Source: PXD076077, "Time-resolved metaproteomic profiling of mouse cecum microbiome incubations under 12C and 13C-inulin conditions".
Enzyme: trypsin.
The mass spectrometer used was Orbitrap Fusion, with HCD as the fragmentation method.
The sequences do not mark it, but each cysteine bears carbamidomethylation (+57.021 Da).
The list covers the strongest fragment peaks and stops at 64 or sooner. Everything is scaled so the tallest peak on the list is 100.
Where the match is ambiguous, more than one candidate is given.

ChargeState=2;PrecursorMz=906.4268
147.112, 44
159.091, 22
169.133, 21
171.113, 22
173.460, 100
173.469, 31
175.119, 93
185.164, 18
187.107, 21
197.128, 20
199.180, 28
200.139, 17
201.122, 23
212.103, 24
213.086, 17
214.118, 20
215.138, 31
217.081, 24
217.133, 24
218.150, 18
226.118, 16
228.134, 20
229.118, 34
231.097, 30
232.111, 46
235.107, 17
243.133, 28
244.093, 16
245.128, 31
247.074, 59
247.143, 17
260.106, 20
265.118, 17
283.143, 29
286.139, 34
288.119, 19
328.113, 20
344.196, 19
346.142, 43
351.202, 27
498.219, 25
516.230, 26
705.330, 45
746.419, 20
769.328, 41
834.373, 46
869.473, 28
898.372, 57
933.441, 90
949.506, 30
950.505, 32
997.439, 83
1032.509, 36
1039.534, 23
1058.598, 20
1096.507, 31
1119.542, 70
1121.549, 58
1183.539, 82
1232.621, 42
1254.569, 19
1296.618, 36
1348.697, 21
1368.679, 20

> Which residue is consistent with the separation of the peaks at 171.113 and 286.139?
The residue mass of aspartate (D) is 115.027, which matches the gap of 115.026.

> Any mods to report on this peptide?
Yes. Modification(s): oxidation on M12.

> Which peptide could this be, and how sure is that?
GIDTELSVVEGM(+15.99)QFDR
Probability: 99%
Other possibilities: none

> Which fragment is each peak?
y1+ at 175.119, y8-CH4SO+ at 933.441, y8+ at 997.439, y10+ at 1183.539, y10-CH4SO+ at 1119.542, y7+ at 898.372, y7-CH4SO+ at 834.373, y6-CH4SO+ at 705.330, y11-CH4SO+ at 1232.621, y6+ at 769.328, y9-CH4SO+ at 1032.509, y11+ at 1296.618, b3+ at 286.139, y9+ at 1096.507, b5+ at 516.230, b5-H2O+ at 498.219, b2+ at 171.113

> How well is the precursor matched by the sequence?
The calculated m/z is 906.4276, so the error is -0.9 ppm.

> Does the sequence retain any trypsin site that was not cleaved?
It has none.